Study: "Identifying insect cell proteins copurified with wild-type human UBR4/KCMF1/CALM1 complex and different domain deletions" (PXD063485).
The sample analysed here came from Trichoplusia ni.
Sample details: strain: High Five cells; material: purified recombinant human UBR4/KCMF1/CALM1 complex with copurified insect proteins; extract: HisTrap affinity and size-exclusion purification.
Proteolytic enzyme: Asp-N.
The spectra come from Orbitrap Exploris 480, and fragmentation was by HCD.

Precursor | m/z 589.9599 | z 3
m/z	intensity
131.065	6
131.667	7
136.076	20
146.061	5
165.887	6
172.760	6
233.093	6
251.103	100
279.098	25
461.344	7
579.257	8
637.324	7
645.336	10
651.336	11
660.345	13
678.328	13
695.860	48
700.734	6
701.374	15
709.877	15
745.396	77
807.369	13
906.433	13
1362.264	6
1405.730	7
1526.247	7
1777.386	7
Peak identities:
579.257: y5
678.328: y6 +V
807.369: y7 +E
906.433: y8 +V
645.336: y11++ +NRI
695.860: y12++ +T
745.396: y13++ +V
279.098: b2 +DY
251.103: a2
136.076: Y immonium
Proposed sequence: DYVTNRIVEVMRSDA
Assignment confidence: high
Mods: none
Cleavages seen: 7 of 14
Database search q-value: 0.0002
From protein: Uncharacterized protein LOC113495989 isoform X1 (LOC113495989, A0A7E5VRB3)
Residues: 1810-1824
Species: Trichoplusia ni
Measured neutral mass: 1766.858 Da